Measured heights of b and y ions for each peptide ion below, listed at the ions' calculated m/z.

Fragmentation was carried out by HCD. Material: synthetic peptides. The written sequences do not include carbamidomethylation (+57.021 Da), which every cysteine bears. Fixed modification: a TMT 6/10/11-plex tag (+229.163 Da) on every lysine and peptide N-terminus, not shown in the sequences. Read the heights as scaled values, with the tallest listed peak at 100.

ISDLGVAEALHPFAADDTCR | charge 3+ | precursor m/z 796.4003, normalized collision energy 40
BEGIN PEAKS
• [175.12,28] = y1
• [335.15,5] = y2
• [343.25,23] = b1
• [430.29,6] = b2
• [436.20,47] = y3
• [545.31,47] = b3
• [551.22,32] = y4
• [658.40,19] = b4
• [666.25,5] = y5
• [668.38,3] = b11^2
• [715.42,100] = b5
• [737.29,10] = y6
• [808.33,22] = y7
• [814.49,55] = b6
• [885.52,33] = b7
• [955.39,21] = y8
• [1014.57,48] = b8
• [1052.45,85] = y9
• [1085.60,45] = b9
• [1189.51,7] = y10
• [1198.69,14] = b10
• [1373.63,3] = y12
END PEAKS

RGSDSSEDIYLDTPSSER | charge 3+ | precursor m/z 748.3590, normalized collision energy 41
BEGIN PEAKS
• [175.12,11] = y1
• [288.14,2] = y5^2
• [304.16,1] = y2
• [323.18,20] = b4^2
• [366.70,2] = b5^2
• [386.27,2] = b1
• [391.19,1] = y3
• [410.21,2] = b6^2
• [474.73,9] = b7^2
• [478.23,4] = y4
• [532.25,100] = b8^2
• [575.28,16] = y5
• [588.79,7] = b9^2
• [645.35,7] = b4
• [670.32,3] = b10^2
• [676.33,27] = y6
• [784.38,3] = b12^2
• [791.35,13] = y7
• [904.44,8] = y8
• [948.46,2] = b7
• [1063.49,21] = b8
• [1067.50,6] = y9
• [1176.57,2] = b9
• [1180.58,2] = y10
END PEAKS

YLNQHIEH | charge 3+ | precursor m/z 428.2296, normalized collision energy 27
BEGIN PEAKS
• [156.08,100] = y1
• [268.13,41] = y4^2
• [285.12,25] = y2
• [332.16,6] = y5^2
• [389.19,6] = y6^2
• [393.23,66] = b1
• [398.20,48] = y3
• [443.24,60] = b5^2
• [445.73,5] = y7^2
• [499.78,21] = b6^2
• [506.32,59] = b2
• [535.26,55] = y4
• [564.31,55] = b7^2
• [620.36,80] = b3
• [748.42,53] = b4
END PEAKS

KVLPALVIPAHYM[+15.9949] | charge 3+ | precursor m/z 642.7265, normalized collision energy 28
BEGIN PEAKS
• [166.05,7] = y1
• [329.12,28] = y2
• [343.75,14] = b2^2
• [400.29,100] = b3^2
• [448.82,3] = b4^2
• [466.18,13] = y3
• [484.34,16] = b5^2
• [537.21,3] = y4
• [540.88,29] = b6^2
• [590.42,54] = b7^2
• [634.27,33] = y5
• [646.96,70] = b8^2
• [731.00,21] = b10^2
• [747.35,5] = y6
• [799.53,14] = b11^2
• [846.42,6] = y7
• [959.50,4] = y8
• [1127.59,17] = y10
• [1179.82,3] = b7
• [1292.91,4] = b8
END PEAKS

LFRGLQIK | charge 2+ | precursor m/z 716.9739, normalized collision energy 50
BEGIN PEAKS
• [343.25,100] = b1
• [376.28,39] = y1
• [489.36,13] = y2
• [490.32,31] = b2
• [617.42,11] = y3
• [646.42,9] = b3
• [703.45,4] = b4
• [730.50,2] = y4
• [787.52,6] = y5
• [816.53,18] = b5
• [944.59,5] = b6
END PEAKS

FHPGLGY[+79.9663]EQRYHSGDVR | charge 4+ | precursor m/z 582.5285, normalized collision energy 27
BEGIN PEAKS
• [175.12,2] = y1
• [257.65,3] = b2^2
• [274.19,72] = y2
• [334.69,12] = b4^2
• [377.24,7] = b1
• [391.23,8] = b5^2
• [419.74,3] = b6^2
• [498.91,2] = b10^3
• [514.30,53] = b2
• [533.27,1] = y5
• [541.26,2] = b7^2
• [553.91,2] = y13^3
• [559.28,5] = y9^2
• [598.95,4] = b12^3
• [605.27,95] = y15^3
• [623.80,1] = y10^2
• [685.31,100] = b15^3
• [745.31,2] = y11^2
• [773.83,12] = y12^2
• [830.37,5] = y13^2
• [858.88,4] = y14^2
• [907.40,2] = y15^2
END PEAKS

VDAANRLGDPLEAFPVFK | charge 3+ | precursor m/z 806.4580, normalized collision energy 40
BEGIN PEAKS
• [329.24,12] = b1
• [376.28,61] = y1
• [428.75,7] = b6^2
• [444.27,20] = b2
• [513.80,4] = b8^2
• [515.30,13] = b3
• [523.34,35] = y2
• [571.31,100] = b9^2
• [586.34,14] = b4
• [619.84,3] = b10^2
• [622.41,9] = y3
• [676.38,5] = b11^2
• [700.38,9] = b5
• [719.47,52] = y4
• [740.90,19] = b12^2
• [776.42,10] = b13^2
• [849.95,6] = b14^2
• [866.53,7] = y5
• [937.57,3] = y6
• [1141.62,17] = b9
• [1276.75,6] = y9
• [1480.80,2] = b12
END PEAKS

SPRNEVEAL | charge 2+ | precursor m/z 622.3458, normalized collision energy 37
BEGIN PEAKS
• [132.10,17] = y1
• [203.14,15] = y2
• [317.20,15] = b1
• [332.18,2] = y3
• [342.70,5] = b4^2
• [407.22,39] = b5^2
• [456.76,15] = b6^2
• [521.28,100] = b7^2
• [556.80,36] = b8^2
• [570.36,2] = b3
• [813.44,6] = b5
• [912.51,3] = b6
• [927.49,17] = y8
• [1041.55,7] = b7
• [1112.59,2] = b8
END PEAKS

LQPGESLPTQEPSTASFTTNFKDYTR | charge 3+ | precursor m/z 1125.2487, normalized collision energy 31
BEGIN PEAKS
• [175.12,9] = y1
• [276.17,2] = y2
• [343.25,37] = b1
• [439.23,45] = y3
• [471.31,100] = b2
• [529.80,3] = y6^2
• [554.26,8] = y4
• [568.37,1] = b3
• [586.82,2] = y7^2
• [625.39,4] = b4
• [637.34,4] = y8^2
• [687.86,6] = y9^2
• [754.43,21] = b5
• [761.40,5] = y10^2
• [804.91,6] = y11^2
• [840.43,6] = y12^2
• [841.46,32] = b6
• [890.96,5] = y13^2
• [911.51,4] = y5
• [934.47,1] = y14^2
• [954.55,97] = b7
• [983.00,69] = y15^2
• [1047.52,10] = y16^2
• [1051.60,1] = b8
• [1058.58,4] = y6
• [1111.55,16] = y17^2
• [1152.65,10] = b9
• [1162.07,2] = y18^2
• [1172.63,5] = y7
• [1210.60,42] = y19^2
• [1267.14,4] = y20^2
• [1273.67,8] = y8
• [1280.70,11] = b10
• [1310.66,7] = y21^2
• [1374.72,10] = y9
• [1375.18,2] = y22^2
• [1403.69,2] = y23^2
• [1409.75,35] = b11
• [1410.74,28] = b22^2
• [1452.22,26] = y24^2
• [1468.26,11] = b23^2
• [1516.25,3] = y25^2
• [1521.79,6] = y10
• [1600.31,4] = b25^2
• [1608.82,22] = y11
• [1679.86,5] = y12
• [1780.91,1] = y13
• [1964.99,8] = y15
END PEAKS

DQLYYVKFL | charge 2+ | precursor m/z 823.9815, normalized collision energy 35
BEGIN PEAKS
• [345.20,100] = b1
• [473.26,80] = b2
• [586.34,69] = b3
• [636.43,66] = y3
• [684.90,69] = b7^2
• [735.50,38] = y4
• [749.40,76] = b4
• [758.43,26] = b8^2
• [898.56,35] = y5
• [912.47,71] = b5
• [1011.53,39] = b6
• [1061.62,27] = y6
• [1174.71,11] = y7
• [1302.77,12] = y8
END PEAKS

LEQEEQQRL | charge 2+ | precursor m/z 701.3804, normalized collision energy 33
BEGIN PEAKS
• [132.10,5] = y1
• [288.20,13] = y2
• [343.25,83] = b1
• [416.26,10] = y3
• [472.30,85] = b2
• [544.32,68] = y4
• [600.36,47] = b3
• [635.83,100] = b8^2
• [673.36,64] = y5
• [729.40,98] = b4
• [802.41,15] = y6
• [858.44,89] = b5
• [930.46,41] = y7
• [986.50,45] = b6
• [1059.51,56] = y8
• [1114.56,18] = b7
END PEAKS

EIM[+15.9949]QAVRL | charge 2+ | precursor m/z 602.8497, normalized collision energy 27
BEGIN PEAKS
• [132.10,5] = y1
• [288.20,11] = y2
• [359.21,61] = b1
• [458.31,8] = y4
• [472.30,27] = b2
• [537.30,100] = b7^2
• [619.33,22] = b3
• [733.40,14] = y6
• [747.39,17] = b4
• [818.43,26] = b5
• [846.49,22] = y7
• [917.50,16] = b6
END PEAKS

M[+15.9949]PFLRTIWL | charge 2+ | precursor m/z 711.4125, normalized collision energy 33
BEGIN PEAKS
• [132.10,2] = y1
• [318.18,35] = y2
• [377.21,80] = b1
• [445.76,13] = b5^2
• [496.28,9] = b6^2
• [552.83,19] = b7^2
• [621.33,6] = b3
• [645.87,34] = b8^2
• [688.41,7] = y5
• [734.41,7] = b4
• [801.50,4] = y6
• [948.57,3] = y7
• [1045.62,100] = y8
• [1104.64,2] = b7
END PEAKS